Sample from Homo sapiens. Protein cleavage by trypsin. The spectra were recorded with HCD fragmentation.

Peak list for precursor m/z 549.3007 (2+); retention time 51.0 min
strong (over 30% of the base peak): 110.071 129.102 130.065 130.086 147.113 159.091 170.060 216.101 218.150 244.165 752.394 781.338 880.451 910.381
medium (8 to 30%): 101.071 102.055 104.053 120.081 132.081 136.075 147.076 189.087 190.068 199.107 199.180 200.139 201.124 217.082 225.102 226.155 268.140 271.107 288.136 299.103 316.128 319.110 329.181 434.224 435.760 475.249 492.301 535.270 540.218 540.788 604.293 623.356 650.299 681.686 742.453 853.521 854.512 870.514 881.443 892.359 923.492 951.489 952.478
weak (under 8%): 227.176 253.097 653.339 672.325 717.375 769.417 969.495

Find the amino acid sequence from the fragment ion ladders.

The precursor, m/z 549.3007 with charge state 2+, has neutral mass 1096.587 Da.

From a start of water plus a proton (19.018), the y ions read from the C-terminal end:
y1 147.113: +128.095 = K
y2 218.150: +71.037 = A
y4 475.249: +257.099 = a gap consistent with A + W, or C(+57.02) + P, or E + Q
y5 604.293: +129.044 = E
y6 717.375: +113.082 = L/I
From the final y ion to the whole peptide (MH+): 380.22 = residues left unassigned

b series | from N-terminus | start H+ (1.007):
b? 268.140: +267.133 = residues left unassigned
b? 623.356: +355.216 = residues left unassigned
b? 752.394: +129.038 = E
b? 880.451: +128.057 = Q
b? 951.489: +71.038 = A
Last b ion to MH+ minus water: 128.09 = K

From b 268.140, y 717.375 and the neutral mass: 113.09 = L/I

Putting the steps together: <gap 267.133>LLEEQAK. This is not a full sequence. L = Leu or Ile.

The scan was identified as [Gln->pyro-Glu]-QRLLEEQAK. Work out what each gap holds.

Gap 267.133 -> [Gln->pyro-Glu]-QR (267.133)
The whole peptide comes to 1096.588 Da, against 1096.587 measured.

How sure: 0.99
Interpreted peaks: 129.102 (y1-H2O), 147.113 (y1), 218.150 (y2), 130.086 (y1-NH3), 752.394 (b6), 880.451 (b7), 951.489 (b8), 101.071 (Imm-Q), 623.356 (b5), 923.492 (a8), 268.140 (b2), 102.055 (Imm-E), 329.181 (y3-NH3), 475.249 (y4), 540.788 (p-NH3++), 200.139 (y2-H2O), 201.124 (y2-NH3), 604.293 (y5), 717.375 (y6)
Probably co-isolated: WEMDTSEAK/2 at m/z 548.73, with 316.128 (b2), 434.224 (y4), 535.270 (y5), 650.299 (y6), 781.338 (y7), 910.381 (y8)